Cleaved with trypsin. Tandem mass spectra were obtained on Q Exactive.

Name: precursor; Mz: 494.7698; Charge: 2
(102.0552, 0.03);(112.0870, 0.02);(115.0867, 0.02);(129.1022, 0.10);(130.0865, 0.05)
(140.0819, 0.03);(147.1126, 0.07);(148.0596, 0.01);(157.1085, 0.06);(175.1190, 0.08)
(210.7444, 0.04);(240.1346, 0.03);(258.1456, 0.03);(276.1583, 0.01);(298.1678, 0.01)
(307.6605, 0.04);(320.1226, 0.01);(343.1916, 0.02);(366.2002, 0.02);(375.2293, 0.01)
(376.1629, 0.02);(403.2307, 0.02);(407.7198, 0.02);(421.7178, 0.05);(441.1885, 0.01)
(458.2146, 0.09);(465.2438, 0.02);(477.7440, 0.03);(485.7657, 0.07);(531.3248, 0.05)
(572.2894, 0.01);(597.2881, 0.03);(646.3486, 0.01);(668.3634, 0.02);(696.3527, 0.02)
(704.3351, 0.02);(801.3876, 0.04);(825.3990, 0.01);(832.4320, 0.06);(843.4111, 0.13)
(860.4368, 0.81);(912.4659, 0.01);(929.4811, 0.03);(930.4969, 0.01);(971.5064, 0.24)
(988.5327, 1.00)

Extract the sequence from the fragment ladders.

With a charge of 2+, the precursor at m/z 494.7698 amounts to 987.525 Da as a neutral molecule.

The y-ion series, read from the C-terminus, with a start of 19.018 (water plus a proton):
y1 147.1126: +128.0948 = K
y2 276.1583: +129.0457 = E
y3 375.2293: +99.0710 = V
y4 531.3248: +156.0955 = R
y5 646.3486: +115.0238 = D
y6 832.4320: +186.0834 = W
Remaining mass between the last y ion and MH+: 156.10 = R

Reading the b ions from the N-terminus, with a proton (1.007) as the start:
b2 343.1916: +342.1843 = tentatively R + W, order unknown
b3 458.2146: +115.0230 = D

The peptide comes out as RWDRVEK, calculated mass 987.525 Da.

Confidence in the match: very strong
Fragment annotation: E immonium (102.06) | R-NH3 immonium (112.09) | y1-H2O (129.10) | y1-NH3 (130.09) | y1 (147.11) | y2-H2O (258.15) | y2 (276.16) | b4²⁺ (307.66) | b2 (343.19) | y3 (375.23) | y6-H2O²⁺ (407.72) | b6²⁺ (421.72) | b3-NH3 (441.19) | b3 (458.21) | precursor-H2O²⁺ (485.77) | y4 (531.32) | b4-NH3 (597.29) | y5 (646.35) | b5-NH3 (696.35) | b6-NH3 (825.40) | y6 (832.43) | precursor (988.53)